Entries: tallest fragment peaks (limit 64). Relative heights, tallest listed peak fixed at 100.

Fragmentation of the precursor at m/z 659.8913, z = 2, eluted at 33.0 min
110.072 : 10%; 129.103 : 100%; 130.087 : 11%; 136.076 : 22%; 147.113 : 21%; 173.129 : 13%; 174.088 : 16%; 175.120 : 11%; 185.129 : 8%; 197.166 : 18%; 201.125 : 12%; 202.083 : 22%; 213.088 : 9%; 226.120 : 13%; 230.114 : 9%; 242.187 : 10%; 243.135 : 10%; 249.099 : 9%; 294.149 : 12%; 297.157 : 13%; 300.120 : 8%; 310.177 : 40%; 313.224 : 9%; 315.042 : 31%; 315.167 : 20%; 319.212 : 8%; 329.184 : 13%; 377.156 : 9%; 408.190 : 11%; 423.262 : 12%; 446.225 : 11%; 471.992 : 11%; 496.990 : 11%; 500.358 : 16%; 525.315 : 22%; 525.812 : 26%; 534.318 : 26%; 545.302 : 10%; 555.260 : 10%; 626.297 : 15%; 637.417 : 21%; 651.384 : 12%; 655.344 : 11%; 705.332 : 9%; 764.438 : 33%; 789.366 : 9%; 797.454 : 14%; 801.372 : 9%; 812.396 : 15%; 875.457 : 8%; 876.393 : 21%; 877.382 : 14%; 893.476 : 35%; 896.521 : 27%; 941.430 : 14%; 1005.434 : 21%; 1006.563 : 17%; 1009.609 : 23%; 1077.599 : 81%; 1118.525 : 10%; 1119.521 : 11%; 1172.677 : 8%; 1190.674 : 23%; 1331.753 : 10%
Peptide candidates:
1. KIALEGANVIYK (0.99)
Modifications: none; Chemical formula: C61H103N15O17; Calculated mass: 1317.7656 Da; Precursor error: +1.8 ppm; Neutral mass: 1317.768 Da
Explained peaks:
129.103	y1-H2O
1077.599	y10
310.177	y2
893.476	y8
764.438	y7
896.521	b9
1190.674	y11
1009.609	b10
136.076	imm Y
147.113	y1
1006.563	y9
797.454	b8
651.384	parent-NH3²⁺
423.262	y3
130.087	y1-NH3
242.187	b2
313.224	b3
1172.677	b11
875.457	y8-H2O

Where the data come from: Sample from Homo sapiens. The peptides come from proteins digested with trypsin. Fragmentation was done with HCD.